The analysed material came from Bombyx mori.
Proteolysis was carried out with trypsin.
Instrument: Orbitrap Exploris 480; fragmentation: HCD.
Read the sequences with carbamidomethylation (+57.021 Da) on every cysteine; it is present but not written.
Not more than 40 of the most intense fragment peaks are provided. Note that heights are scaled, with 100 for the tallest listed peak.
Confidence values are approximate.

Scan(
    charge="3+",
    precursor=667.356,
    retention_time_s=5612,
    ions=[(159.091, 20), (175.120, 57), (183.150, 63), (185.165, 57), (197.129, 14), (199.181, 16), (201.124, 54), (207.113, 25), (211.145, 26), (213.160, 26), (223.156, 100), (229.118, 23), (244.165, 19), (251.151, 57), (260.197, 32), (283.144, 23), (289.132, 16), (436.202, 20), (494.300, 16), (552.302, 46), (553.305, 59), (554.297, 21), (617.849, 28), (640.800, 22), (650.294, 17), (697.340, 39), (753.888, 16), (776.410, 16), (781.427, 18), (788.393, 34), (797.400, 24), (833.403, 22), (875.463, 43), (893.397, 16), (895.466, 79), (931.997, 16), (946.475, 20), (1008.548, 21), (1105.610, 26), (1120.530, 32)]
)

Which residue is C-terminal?
Lysine, written K.

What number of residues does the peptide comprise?
Length: 17 residues.

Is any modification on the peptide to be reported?
No, there is none to report.

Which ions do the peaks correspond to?
* 223.156 = a2
* 251.151 = b2
* 260.197 = y2
* 494.300 = y4
* 617.849 = y10 2+
* 640.800 = b11 2+
* 697.340 = b12 2+
* 753.888 = b13 2+
* 788.393 = b14-H2O 2+
* 797.400 = b14 2+
* 875.463 = y15 2+
* 931.997 = y16 2+

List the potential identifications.
1. HIDLTADDRENLISFIK, almost certain

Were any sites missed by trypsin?
Uncut after R9; total 1.